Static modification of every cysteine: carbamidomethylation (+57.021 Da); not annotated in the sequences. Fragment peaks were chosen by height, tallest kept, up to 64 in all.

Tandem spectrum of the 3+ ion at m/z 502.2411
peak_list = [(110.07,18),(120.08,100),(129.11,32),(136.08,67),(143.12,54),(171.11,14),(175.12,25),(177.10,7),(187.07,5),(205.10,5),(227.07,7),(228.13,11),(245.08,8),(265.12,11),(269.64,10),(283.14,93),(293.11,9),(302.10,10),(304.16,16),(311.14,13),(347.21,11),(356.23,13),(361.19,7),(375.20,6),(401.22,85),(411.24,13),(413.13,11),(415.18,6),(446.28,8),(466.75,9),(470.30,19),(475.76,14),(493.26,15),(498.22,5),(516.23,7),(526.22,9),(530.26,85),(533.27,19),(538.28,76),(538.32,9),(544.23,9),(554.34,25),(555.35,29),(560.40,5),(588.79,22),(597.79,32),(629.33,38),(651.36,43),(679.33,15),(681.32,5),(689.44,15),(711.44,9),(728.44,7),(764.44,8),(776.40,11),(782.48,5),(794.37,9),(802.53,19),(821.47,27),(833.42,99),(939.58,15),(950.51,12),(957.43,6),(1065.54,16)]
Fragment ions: 175.12 y(1) +R | 304.16 y(2) +E | 401.22 y(3) +P | 538.28 y(4) +H | 269.64 y(4) 2+ | 651.36 y(5) +I | 764.44 y(6) +L | 821.47 y(7) +G | 411.24 y(7) 2+ | 950.51 y(8) +E | 475.76 y(8) 2+ | 1065.54 y(9) +D | 533.27 y(9) 2+ | 597.79 y(10) 2+ +E | 679.33 y(11) 2+ +Y | 311.14 b(2) +FY | 466.75 y(8)-H2O 2+ | 588.79 y(10)-H2O 2+ | 283.14 a(2) | 143.12 internal GL-CO | 171.11 internal GL | 187.07 internal EG | 227.07 internal ED-H2O | 245.08 internal ED | 265.12 internal YE-CO | 293.11 internal YE | 302.10 internal DEG | 415.18 internal DEGL | 110.07 immonium H | 120.08 immonium F | 136.08 immonium Y
Best hit: FYEDEGLIHPER (confident, 99%)
PTMs: none
Formula: C68H97N17O22
Monoisotopic mass: 1503.6994 Da
Protein match: Probable transcriptional regulator protein, MerR family (RHE_CH02217, Q2K838)
Species: Rhizobium etli
Measured neutral mass: 1503.701 Da
Residues the ladder does not order: none

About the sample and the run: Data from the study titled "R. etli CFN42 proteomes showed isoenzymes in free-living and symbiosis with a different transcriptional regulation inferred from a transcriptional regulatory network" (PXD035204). Material from Rhizobium etli CFN 42 was analysed. Recorded for this sample: strain: CFN42; material: free-living cells; setting: free-living culture; time: 6 h growth; medium: minimal medium with ammonium chloride and succinate. The peptides result from digestion with trypsin. Peptides were fragmented with HCD and the spectra were recorded on LTQ.